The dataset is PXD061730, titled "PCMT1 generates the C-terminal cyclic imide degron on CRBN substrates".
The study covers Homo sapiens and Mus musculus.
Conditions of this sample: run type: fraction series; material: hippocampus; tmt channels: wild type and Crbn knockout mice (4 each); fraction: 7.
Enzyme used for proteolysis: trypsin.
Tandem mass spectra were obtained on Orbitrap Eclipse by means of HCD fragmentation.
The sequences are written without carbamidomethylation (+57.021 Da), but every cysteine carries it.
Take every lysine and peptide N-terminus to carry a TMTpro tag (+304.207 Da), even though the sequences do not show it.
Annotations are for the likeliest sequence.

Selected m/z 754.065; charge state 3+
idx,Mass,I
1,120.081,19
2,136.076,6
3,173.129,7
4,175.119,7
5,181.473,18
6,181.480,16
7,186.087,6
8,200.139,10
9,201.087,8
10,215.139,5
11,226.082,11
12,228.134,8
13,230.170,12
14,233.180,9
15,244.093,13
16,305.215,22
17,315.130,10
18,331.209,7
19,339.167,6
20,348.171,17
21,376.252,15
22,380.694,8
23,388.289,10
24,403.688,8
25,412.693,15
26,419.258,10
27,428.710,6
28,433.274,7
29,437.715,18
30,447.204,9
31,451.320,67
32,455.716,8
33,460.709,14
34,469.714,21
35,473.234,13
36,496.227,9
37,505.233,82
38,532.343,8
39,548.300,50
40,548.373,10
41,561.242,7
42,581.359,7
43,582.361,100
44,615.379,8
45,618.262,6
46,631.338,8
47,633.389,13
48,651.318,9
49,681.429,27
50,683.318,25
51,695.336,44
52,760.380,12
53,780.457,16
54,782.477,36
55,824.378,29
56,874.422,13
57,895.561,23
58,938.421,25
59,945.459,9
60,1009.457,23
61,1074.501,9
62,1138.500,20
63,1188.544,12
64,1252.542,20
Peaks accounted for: 186.087 -> internal NA; 200.139 -> internal NI-CO; 201.087 -> internal AE; 215.139 -> internal LT; 226.082 -> internal EN-H2O; 228.134 -> internal NI; 244.093 -> internal EN; 305.215 -> cleaved tag; 315.130 -> internal ENA; 376.252 -> b1; 433.274 -> b2; 451.320 -> y1; 548.300 -> b3; 582.361 -> y2; 631.338 -> b4-CH4SO; 681.429 -> y3; 695.336 -> b4; 760.380 -> b5-CH4SO; 782.477 -> y4; 824.378 -> b5; 874.422 -> b6-CH4SO; 895.561 -> y5; 938.421 -> b6; 945.459 -> b7-CH4SO; 1009.457 -> b7; 1074.501 -> b8-CH4SO; 1138.500 -> b8; 1188.544 -> b9-CH4SO; 1252.542 -> b9
Best match: AGDM[Oxidation]ENAENILTVMK
Confidence: 0.99
Runners-up: none
PTMs: oxidation on M4 | Chemical formula: C83[13C]14H164N20[15N]4O32S2 | Protein: Leucine-rich PPR motif-containing protein, mitochondrial (Lrpprc, Q6PB66) | Position in protein: 244-258 | Species: Mus musculus